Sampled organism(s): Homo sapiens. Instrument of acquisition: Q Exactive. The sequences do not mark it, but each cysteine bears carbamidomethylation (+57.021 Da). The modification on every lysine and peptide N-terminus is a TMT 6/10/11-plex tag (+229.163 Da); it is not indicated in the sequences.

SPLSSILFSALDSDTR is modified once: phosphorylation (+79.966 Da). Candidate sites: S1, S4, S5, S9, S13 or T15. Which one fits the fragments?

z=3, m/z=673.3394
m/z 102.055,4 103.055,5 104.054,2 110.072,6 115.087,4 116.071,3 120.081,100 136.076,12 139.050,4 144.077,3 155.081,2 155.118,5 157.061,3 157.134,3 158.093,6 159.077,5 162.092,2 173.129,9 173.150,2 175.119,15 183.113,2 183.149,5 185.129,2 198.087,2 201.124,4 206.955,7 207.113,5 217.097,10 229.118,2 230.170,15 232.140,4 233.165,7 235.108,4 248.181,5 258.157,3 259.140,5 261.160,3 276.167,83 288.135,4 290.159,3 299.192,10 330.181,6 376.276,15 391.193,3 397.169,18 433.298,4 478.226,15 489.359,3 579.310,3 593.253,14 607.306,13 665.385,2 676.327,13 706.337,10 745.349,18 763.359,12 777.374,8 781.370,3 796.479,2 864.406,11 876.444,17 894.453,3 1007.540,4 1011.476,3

Assigned site S1: S[Phospho]PLSSILFSALDSDTR. b(1) at 397.169 and b(3) at 607.306: consistent with S1, not with S4. On the basis of b(1) at 397.169 and b(3) at 607.306, the site that fits is S1, not S5. b(1) at 397.169, b(3) at 607.306 and y(8) at 864.406 will fit S1 but will not fit S9.

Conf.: 99%
Fragment matches: 120.081 Imm-F | 157.134 int AL-CO | 158.093 y(1)-NH3 | 159.077 int SA | 173.129 int LS-CO | 175.119 y(1) | 183.113 int LS-H2O | 185.129 int AL | 201.124 int LS | 207.113 int FS-CO | 217.097 int FS-H2O | 229.118 int LD | 230.170 intact tag | 233.165 int LF-CO | 235.108 int FS | 258.157 y(2)-H2O | 259.140 y(2)-NH3 | 261.160 int LF | 276.167 y(2) | 391.193 y(3) | 397.169 b(1) | 478.226 y(4) | 579.310 a(3) | 593.253 y(5) | 607.306 b(3) | 676.327 b(4)-H2O | 706.337 y(6) | 763.359 b(5)-H2O | 777.374 y(7) | 781.370 b(5) | 796.479 b(6)-H3PO4 | 864.406 y(8) | 876.444 b(6)-H2O | 894.453 b(6) | 1007.540 b(7) | 1011.476 y(9)